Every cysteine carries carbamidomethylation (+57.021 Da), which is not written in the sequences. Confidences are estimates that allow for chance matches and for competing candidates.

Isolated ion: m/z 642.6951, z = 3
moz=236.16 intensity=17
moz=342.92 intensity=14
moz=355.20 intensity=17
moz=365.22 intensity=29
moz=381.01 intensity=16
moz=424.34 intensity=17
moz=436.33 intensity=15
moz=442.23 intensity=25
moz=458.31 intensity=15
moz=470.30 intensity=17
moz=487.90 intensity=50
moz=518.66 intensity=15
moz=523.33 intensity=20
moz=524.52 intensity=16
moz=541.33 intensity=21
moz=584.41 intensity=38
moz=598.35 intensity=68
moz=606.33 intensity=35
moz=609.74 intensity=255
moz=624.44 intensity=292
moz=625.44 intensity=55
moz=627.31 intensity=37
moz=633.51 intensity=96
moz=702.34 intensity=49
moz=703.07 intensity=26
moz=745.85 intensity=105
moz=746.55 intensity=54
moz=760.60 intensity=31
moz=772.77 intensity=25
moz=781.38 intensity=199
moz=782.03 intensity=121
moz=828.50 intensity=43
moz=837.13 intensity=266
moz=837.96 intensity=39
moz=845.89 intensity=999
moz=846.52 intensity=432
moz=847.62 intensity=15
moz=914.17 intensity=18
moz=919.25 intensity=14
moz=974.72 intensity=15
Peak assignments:
760.60	y6
487.90	y8++ +TL
702.34	y12++
745.85	y13++ +S
781.38	y14++ +A
845.89	y15++ +E
609.74	y16+++ +K[Label:13C(6)15N(2)]
365.22	b3 +VK[Label:13C(6)15N(2)]E
837.13	y15-H2O++
Likeliest peptide: VK[Label:13C(6)15N(2)]EASVTNDTLNNQIK[Label:13C(6)15N(2)]K[Label:13C(6)15N(2)] (very high)
Modified residues: a heavy SILAC label on K2, a heavy SILAC label on K16 and a heavy SILAC label on K17
Monoisotopic mass: 1925.0644 Da
Explained intensity: 55%
Protein: D-aminoacyl-tRNA deacylase (dtd, A6QHH5)
Protein's organism: Staphylococcus aureus
Neutral mass: 1925.063 Da

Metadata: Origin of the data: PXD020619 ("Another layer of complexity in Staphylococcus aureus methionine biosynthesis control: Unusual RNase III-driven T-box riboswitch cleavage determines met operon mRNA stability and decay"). Sample organism: Staphylococcus aureus subsp. aureus str. Newman. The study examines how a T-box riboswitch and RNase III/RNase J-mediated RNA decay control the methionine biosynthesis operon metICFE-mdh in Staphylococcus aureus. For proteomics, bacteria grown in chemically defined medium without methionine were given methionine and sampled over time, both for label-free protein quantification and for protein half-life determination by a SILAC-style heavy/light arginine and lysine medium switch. Experimental condition: strain: Newman; material: cells; medium: chemically defined medium without methionine; treatment: methionine addition after methionine deprivation; dose: 10 mM methionine. Cleaved with trypsin. Fragment tolerance: 0.5 m/z.